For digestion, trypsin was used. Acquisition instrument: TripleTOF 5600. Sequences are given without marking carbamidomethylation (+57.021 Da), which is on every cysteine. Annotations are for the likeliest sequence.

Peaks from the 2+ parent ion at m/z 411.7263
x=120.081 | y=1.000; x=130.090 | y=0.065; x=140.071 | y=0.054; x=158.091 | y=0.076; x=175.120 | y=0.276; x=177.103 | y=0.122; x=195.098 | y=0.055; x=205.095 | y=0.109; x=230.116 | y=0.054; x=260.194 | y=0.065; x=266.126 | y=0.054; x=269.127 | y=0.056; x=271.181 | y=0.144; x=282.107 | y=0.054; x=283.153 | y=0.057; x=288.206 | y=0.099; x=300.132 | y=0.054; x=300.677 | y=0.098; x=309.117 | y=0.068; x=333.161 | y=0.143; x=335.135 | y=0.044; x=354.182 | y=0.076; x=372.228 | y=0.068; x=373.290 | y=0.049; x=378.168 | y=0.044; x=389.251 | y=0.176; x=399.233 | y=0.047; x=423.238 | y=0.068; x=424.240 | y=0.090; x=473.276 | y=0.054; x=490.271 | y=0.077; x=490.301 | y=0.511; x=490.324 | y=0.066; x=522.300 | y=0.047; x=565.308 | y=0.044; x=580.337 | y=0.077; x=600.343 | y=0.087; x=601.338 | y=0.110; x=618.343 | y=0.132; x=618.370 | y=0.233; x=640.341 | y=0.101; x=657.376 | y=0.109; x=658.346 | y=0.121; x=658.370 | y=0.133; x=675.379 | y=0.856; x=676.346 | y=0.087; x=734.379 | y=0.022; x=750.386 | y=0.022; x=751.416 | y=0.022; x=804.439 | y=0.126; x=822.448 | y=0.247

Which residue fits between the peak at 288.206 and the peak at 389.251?
Here the gap is 101.045, a match for threonine (T) with its residue mass of 101.048.

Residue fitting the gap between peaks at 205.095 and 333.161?
Gap 128.066: glutamine (Q), residue mass 128.059.

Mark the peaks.
| m/z | ion |
|---|---|
| 175.12 | y1 |
| 288.21 | y2 |
| 389.25 | y3 |
| 490.30 | y4 |
| 618.37 | y5 |
| 675.38 | y6 |
| 205.10 | b2 |
| 333.16 | b3 |
| 158.09 | y1-17 |
| 271.18 | y2-17 |
| 372.23 | y3-17 |
| 473.28 | y4-17 |
| 600.34 | y5-18 |
| 601.34 | y5-17 |
| 300.68 | y5-18^2 |
| 657.38 | y6-18 |
| 658.35 | y6-17 |
| 177.10 | a2 |
| 822.45 | precursor |
| 230.12 | QT internal |
| 120.08 | Imm-F |

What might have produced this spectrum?
1) FGQTTIR (confidence 99%)